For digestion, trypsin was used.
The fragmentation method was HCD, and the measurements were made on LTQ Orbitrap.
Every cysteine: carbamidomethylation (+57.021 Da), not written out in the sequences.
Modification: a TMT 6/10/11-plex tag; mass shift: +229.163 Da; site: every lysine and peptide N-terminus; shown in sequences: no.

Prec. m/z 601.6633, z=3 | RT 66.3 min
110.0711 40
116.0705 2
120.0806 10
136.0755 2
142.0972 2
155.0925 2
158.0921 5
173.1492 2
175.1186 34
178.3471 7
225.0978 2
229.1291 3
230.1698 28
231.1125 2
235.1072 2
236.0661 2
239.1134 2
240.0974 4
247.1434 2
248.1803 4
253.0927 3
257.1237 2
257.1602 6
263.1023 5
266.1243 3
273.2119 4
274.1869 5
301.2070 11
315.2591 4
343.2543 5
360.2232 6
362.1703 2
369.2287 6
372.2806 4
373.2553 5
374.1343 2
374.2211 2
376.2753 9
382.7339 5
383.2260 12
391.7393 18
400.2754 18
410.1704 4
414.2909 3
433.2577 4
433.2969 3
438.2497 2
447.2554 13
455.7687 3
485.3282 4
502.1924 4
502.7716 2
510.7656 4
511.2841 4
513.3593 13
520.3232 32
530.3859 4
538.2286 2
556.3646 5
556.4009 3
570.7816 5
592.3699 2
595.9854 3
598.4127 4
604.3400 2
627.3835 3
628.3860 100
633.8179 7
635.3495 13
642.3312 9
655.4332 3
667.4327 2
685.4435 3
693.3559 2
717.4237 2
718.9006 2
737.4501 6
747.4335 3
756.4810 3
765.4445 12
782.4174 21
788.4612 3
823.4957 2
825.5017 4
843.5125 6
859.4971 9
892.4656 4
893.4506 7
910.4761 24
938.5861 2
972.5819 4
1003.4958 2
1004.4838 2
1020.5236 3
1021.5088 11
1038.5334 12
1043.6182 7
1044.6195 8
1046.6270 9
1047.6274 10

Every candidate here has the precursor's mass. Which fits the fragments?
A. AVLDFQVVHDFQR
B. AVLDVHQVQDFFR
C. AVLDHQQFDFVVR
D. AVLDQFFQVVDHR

Answer C: AVLDHQQFDFVVR. Ion types: b and y; matched: 5 for A, 5 for B, 17 for C and 5 for D.

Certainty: 0.99
Annotation:
ion	m/z
b4	628.3860
immonium H	110.0711
y1	175.1186
y4	520.3232
whole tag	230.1698
y7	910.4761
y6	782.4174
b2	400.2754
b6^2+	447.2554
y5	635.3495
b3	513.3593
b5^2+	383.2260
y8	1038.5334
b5	765.4445
b1	301.2070
y8-NH3	1021.5088
immonium F	120.0806
b9^2+	642.3312
y7-NH3	893.4506
b9-NH3^2+	633.8179
y2-NH3	257.1602
a5	737.4501
y1-NH3	158.0921
int FD	263.1023
y3	373.2553
y2	274.1869
b7^2+	511.2841
int FDF	410.1704
y7-H2O	892.4656
a2	372.2806
a1	273.2119
y8-H2O^2+	510.7656
int HQ	266.1243
int DH	253.0927
y8-H2O	1020.5236
b5-H2O	747.4335
p-NH3^3+	595.9854
int QQ-CO	229.1291
int DH-CO	225.0978
b6-H2O^2+	438.2497
int DFV	362.1703
y11-H2O^2+	693.3559
int QQ	257.1237
int FD-CO	235.1072
int FV	247.1434
int QFDF	538.2286
b7-NH3^2+	502.7716
b5-H2O^2+	374.2211
Likely interfering peptide: LAALSASLAR (2+), giving b2 414.2909, b3 485.3282, b4 598.4127, y6 604.3400, b5 685.4435, y7 717.4237, b6 756.4810, y8 788.4612, b7 843.5125, y9 859.4971